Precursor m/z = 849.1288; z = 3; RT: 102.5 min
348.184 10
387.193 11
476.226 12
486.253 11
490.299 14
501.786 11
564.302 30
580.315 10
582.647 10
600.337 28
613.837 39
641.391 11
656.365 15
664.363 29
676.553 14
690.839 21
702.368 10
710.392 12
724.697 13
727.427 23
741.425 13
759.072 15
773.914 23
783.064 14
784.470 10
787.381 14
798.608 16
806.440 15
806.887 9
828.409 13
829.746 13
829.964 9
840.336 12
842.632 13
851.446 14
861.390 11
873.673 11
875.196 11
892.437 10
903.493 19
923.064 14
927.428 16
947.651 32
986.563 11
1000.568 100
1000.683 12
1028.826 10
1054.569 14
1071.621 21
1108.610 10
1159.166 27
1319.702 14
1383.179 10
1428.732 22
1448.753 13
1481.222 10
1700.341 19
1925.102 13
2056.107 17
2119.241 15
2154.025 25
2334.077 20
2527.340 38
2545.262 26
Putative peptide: VETGVLKP(ox)GMVVTFAPVNVTTE(me)VK
Assignment confidence: less likely, 20%
Other candidates: VETGVLKPGM(ox)VVTFAPVNVTTE(me)VK - less likely, 15%; something else - more likely than not, 65%
These differ only in where the modification sits.
Measured neutral mass: 2544.365 Da
Matched peaks, taking the likeliest candidate:
  903.493 y8
  1000.568 y9
  1071.621 y10
  1319.702 y12
  1108.610 y21++
  1159.166 y22++
  387.193 b4
  486.253 b5
  727.427 b7
  564.302 b11++
  613.837 b12++
  664.363 b13++
  2056.107 b20
  1054.569 y10-NH3
  710.392 b7-NH3

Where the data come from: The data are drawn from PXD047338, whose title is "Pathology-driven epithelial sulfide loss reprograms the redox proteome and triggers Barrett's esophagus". The sample comes from Homo sapiens. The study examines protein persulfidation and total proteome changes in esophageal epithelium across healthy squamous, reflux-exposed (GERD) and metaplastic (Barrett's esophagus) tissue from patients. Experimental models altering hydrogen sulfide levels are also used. Recorded for this sample: material: esophageal biopsy. The sample was digested using trypsin. Source instrument: timsTOF Pro 2.